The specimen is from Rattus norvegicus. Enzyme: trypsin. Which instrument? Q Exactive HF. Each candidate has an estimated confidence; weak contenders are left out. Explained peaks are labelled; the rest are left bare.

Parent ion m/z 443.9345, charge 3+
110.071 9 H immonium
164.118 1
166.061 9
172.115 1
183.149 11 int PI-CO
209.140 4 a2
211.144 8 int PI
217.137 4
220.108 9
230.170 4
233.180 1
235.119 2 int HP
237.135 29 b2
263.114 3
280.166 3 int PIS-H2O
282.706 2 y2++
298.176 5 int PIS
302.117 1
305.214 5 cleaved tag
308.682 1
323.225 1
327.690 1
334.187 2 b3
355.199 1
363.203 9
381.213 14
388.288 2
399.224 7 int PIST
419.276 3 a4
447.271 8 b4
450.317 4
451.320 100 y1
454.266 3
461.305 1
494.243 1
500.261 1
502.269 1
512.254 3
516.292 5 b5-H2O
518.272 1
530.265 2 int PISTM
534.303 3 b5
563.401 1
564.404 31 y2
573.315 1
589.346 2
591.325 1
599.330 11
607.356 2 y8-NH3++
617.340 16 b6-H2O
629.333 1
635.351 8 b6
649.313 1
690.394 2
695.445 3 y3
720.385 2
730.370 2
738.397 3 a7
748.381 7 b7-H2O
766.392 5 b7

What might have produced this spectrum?
1) VHPISTMIK(tmtpro) - firm, 99%

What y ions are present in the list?
y1, y2 and y3.